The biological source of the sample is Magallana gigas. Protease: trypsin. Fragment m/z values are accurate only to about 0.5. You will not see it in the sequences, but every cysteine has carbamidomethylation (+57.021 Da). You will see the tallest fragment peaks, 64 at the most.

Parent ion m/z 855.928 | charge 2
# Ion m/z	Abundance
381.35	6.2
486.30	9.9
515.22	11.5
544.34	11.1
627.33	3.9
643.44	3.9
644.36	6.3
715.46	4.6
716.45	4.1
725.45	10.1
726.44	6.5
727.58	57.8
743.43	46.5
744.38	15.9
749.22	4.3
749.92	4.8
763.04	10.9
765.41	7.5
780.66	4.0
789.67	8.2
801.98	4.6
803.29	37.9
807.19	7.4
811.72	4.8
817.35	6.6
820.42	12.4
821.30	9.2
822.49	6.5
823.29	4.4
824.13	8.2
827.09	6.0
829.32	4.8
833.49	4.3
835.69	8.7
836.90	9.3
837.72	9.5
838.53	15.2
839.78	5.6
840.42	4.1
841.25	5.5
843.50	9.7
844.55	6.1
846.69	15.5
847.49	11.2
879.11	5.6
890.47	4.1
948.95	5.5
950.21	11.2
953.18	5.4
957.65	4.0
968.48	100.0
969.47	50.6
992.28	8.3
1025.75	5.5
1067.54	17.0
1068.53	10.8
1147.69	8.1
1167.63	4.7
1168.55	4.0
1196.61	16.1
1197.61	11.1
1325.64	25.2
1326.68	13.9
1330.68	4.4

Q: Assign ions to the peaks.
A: 381.35 (y3 +SFK) | 544.34 (y4 +Y) | 643.44 (y5 +V) | 968.48 (y8 +PNN) | 1067.54 (y9 +V) | 1196.61 (y10 +E) | 1325.64 (y11 +E) | 727.58 (y12++ +K) | 763.04 (y13++ +A) | 515.22 (b4) | 644.36 (b5 +E) | 743.43 (b6 +V) | 840.42 (b7 +P) | 1068.53 (b9 +NN) | 1167.63 (b10 +V) | 1330.68 (b11 +Y) | 627.33 (b5-NH3) | 725.45 (b6-H2O) | 715.46 (a6) | 744.38 (b6 isotope) | 969.47 (y8 isotope) | 1168.55 (b10 isotope) | 1197.61 (y10 isotope) | 1326.68 (y11 isotope)

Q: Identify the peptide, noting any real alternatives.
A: WAKEEVPNNVYSFK
Confidence: 0.99
Runners-up: -

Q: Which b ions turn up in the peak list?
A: b4, b5, b6, b7, b9, b10 and b11.